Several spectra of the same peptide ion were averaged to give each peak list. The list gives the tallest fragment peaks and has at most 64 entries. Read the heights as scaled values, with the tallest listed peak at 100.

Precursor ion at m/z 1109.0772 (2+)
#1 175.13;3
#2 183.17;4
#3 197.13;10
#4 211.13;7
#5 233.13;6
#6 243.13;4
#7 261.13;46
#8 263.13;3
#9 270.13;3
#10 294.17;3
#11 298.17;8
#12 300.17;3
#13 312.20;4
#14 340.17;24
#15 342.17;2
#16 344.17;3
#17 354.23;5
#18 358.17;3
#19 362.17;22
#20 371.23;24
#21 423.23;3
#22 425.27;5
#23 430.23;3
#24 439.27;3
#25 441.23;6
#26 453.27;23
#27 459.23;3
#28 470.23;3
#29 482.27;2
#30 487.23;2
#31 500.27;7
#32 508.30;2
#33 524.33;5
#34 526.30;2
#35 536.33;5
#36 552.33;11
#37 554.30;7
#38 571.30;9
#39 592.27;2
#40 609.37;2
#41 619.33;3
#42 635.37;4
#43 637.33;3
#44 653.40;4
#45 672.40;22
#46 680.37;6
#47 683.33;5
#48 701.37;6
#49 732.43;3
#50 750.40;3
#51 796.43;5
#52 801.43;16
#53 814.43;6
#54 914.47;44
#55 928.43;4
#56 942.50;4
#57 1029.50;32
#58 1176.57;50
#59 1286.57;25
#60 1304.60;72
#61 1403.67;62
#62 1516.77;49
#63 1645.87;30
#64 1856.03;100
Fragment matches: 175.13 y1, 233.13 a2, 243.13 b2-H2O, 261.13 b2, 344.17 b3-H2O, 354.23 y3-NH3, 362.17 b3, 371.23 y3, 441.23 b4-H2O, 459.23 b4, 482.27 y4-H2O, 500.27 y4, 571.30 y5, 672.40 y6, 683.33 b6-H2O, 701.37 b6, 796.43 b7-H2O, 801.43 y7, 814.43 b7, 914.47 y8, 928.43 y16²⁺, 1029.50 y9, 1176.57 y10, 1286.57 b11-NH3 or y11-H2O, 1304.60 y11, 1403.67 y12, 1516.77 y13, 1645.87 y14, 1856.03 y16
Putative peptide: M(ox)LTPLELVQFDIETAEPVR, 99%
Mods: oxidation on M1
Chemical formula: C99H161N23O32S
Calculated mass: 2216.1399 Da
Residues the ladder does not order: M1-L2, P17-V18

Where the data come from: The sample analysed here came from Rattus norvegicus. MS/MS fragmentation: CID. Fragment tolerance: 0.5 m/z.